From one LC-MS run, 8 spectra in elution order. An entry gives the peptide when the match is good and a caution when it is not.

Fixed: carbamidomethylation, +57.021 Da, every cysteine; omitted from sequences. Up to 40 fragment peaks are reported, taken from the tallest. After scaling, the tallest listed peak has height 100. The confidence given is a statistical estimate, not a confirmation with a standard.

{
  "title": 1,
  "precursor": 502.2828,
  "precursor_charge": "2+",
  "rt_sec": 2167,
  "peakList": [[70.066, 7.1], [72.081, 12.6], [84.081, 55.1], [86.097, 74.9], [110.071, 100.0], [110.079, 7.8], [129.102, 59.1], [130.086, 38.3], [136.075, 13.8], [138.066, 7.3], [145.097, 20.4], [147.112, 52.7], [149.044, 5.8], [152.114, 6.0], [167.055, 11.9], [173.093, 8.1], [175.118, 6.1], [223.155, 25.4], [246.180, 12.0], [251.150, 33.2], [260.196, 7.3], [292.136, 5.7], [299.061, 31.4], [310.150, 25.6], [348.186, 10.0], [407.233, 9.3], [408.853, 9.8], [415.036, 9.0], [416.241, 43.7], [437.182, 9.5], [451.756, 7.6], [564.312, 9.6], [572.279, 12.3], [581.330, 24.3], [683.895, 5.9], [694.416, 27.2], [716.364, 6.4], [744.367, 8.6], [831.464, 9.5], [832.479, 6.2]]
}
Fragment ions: imm(H) at 110.07; imm(L/I) at 86.10; y1-18 at 129.10; imm(K-17) at 84.08; y1 at 147.11; y7(2+) at 416.24; y1-17 at 130.09; internal HL at 251.15; y6 at 694.42; b3 at 310.15; internal HL-28 at 223.16; y5 at 581.33; a2 at 145.10; imm(Y) at 136.08; y5-17 at 564.31; y7 at 831.46; y7-18(2+) at 407.23; b7 at 744.37; b2 at 173.09; y8(2+) at 451.76; y2 at 260.20; b3-18 at 292.14
Top candidate: TAHLTGYIK - very strong, 99%
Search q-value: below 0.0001
Stretches of unproven order: T5-Y7

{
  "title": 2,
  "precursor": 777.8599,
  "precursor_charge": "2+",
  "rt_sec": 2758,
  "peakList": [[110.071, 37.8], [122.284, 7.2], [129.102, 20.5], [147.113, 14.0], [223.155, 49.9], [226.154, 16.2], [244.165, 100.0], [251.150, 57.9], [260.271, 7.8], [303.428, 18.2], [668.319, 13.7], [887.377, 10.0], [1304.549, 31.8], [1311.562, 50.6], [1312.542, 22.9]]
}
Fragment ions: y2 at 244.17; b2 at 251.15; b11 at 1311.56; a2 at 223.16; imm(H) at 110.07; y11 at 1304.55; y1-18 at 129.10; y2-18 at 226.15; y1 at 147.11; b6 at 668.32
Top candidate: HLGCTVNWNNDPK - strong, 90%
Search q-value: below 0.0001
Stretches of unproven order: H1-L2, G3-V6, N7-D11

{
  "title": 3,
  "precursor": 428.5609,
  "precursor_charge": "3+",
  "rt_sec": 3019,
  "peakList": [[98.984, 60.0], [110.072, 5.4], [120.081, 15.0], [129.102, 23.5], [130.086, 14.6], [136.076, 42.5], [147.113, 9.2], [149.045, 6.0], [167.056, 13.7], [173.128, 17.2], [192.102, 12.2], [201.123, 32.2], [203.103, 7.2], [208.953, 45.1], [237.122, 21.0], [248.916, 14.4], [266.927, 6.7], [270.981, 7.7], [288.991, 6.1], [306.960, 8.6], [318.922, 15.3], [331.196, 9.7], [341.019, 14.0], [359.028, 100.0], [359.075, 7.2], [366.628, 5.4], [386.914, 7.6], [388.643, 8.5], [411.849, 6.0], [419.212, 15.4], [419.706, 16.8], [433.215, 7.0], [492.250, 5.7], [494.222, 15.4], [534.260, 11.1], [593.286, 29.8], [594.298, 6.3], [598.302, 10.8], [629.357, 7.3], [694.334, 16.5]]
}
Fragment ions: y5 at 534.26; y4 at 433.22; imm(H) at 110.07
Top candidate: TDIHAVLTSNGR - weak, 60%; alternatively anything else - weak, 40%

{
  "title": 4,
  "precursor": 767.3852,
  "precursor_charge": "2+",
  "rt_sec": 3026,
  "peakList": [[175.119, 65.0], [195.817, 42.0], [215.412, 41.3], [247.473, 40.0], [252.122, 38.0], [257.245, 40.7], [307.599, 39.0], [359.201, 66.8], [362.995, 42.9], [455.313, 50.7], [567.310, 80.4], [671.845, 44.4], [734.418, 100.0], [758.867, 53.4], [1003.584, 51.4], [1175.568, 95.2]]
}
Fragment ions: y6 at 734.42; b11 at 1175.57; y10(2+) at 567.31; y3 at 359.20; y1 at 175.12; precursor-17(2+) at 758.87; y12-17(2+) at 671.85
Top candidate: SSPEGARDYLVPSR - strong, 90%
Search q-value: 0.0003
Stretches of unproven order: S1-E4, G5-D8, Y9-V11, P12-S13

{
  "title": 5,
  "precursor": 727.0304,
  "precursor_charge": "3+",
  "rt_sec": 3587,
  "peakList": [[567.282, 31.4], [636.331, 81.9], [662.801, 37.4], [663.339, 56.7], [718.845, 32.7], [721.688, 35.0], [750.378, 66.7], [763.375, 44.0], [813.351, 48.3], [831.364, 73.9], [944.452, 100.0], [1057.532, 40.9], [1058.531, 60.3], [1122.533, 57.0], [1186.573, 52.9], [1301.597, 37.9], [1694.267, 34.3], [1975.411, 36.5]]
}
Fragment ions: b9 at 944.45; y5 at 636.33; b8 at 831.36; y6 at 750.38; y9 at 1122.53; b11 at 1186.57; b8-18 at 813.35; b14-18(2+) at 763.38; b10 at 1057.53; b12 at 1301.60
Top candidate: WREGAGSSLLEDKNPYTQK - strong, 90%
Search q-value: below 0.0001
Stretches of unproven order: W1-S8, P15-K19

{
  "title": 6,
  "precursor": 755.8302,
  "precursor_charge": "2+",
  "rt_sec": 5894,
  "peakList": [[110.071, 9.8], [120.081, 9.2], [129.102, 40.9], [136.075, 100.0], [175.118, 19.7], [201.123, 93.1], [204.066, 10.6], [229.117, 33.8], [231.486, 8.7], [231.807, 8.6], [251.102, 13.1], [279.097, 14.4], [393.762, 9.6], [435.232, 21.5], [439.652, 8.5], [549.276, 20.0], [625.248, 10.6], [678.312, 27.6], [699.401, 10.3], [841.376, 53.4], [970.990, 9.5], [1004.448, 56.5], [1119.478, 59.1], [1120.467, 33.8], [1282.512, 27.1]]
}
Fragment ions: imm(Y) at 136.08; a2 at 201.12; y8 at 1119.48; y7 at 1004.45; y6 at 841.38; b2 at 229.12; y5 at 678.31; y3 at 435.23; y4 at 549.28; y1 at 175.12; internal YD at 279.10; internal YD-28 at 251.10
Top candidate: DLYDYYENPYR - very strong, 99%
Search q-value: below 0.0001
Stretches of unproven order: D1-L2, P9-Y10

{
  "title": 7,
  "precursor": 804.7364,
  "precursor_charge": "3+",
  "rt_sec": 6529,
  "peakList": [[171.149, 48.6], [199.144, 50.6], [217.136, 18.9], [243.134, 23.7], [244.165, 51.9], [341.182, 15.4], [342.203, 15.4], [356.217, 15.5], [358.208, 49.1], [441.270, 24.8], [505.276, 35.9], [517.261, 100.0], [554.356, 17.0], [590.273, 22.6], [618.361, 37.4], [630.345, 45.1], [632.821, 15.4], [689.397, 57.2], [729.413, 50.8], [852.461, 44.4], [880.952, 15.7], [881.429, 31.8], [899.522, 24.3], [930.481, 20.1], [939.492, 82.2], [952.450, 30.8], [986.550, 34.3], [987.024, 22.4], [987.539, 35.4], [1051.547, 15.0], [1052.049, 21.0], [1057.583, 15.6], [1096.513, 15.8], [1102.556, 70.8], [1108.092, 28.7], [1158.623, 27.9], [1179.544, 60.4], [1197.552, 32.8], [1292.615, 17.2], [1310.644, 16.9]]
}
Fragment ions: y8 at 939.49; y9 at 1102.56; b12-18 at 1179.54; y6 at 689.40; y2 at 244.17; y3 at 358.21; y7 at 852.46; y5 at 618.36; y4 at 505.28; b12 at 1197.55; b9 at 952.45; b12-18(2+) at 590.27; a2 at 217.14; b13-18 at 1292.62; b13 at 1310.64; b11 at 1096.51; y3-17 at 341.18
Top candidate: MIAIHAEDASGTLYSYALFNPK - very strong, 99%
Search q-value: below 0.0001
Stretches of unproven order: M1-A9, S10-G11, P21-K22
Probable second peptide in the scan: VVIELVESEEKTASGIVLPDSAK (3+, m/z 805.11): b2 at 199.14; b4 at 441.27; y5 at 517.26; b5 at 554.36; y6 at 630.35; y7 at 729.41; y9 at 899.52; y10 at 986.55; y11 at 1057.58

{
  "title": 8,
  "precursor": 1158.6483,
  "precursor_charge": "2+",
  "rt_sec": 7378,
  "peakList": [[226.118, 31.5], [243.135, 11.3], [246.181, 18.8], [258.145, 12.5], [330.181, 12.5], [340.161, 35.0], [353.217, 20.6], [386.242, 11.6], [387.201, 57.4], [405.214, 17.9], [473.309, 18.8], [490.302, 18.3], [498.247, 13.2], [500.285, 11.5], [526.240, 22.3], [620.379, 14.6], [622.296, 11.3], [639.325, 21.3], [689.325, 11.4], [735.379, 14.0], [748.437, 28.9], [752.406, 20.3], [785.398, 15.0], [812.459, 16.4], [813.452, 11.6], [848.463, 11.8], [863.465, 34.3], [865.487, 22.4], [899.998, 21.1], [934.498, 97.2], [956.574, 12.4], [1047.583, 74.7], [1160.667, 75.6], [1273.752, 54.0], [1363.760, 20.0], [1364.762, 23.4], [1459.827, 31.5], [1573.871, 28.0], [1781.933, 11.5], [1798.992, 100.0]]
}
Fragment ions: y15 at 1798.99; y8 at 934.50; y10 at 1160.67; y9 at 1047.58; y11 at 1273.75; internal PQN at 340.16; y7 at 863.47; y12 at 1459.83; internal PQ at 226.12; y6 at 748.44; y13 at 1573.87; b12-18 at 1364.76; internal PQNW at 526.24; internal PQNWL at 639.33; y15(2+) at 900.00; b4-18 at 353.22; internal PQNWLL at 752.41; y2 at 246.18; y4 at 473.31; internal GLSF at 405.21; y5 at 620.38; internal GLS at 258.15; b5-18 at 500.29
Top candidate: LGLSFPQNWLLIADQFNIVK - strong, 90%
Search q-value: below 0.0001
Stretches of unproven order: L1-F5, P6-Q7, N17-I18, V19-K20

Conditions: The sample analysed here came from Bacillus atrophaeus ATCC 9372. Protein digestion was performed with trypsin. Instrument: Q Exactive HF.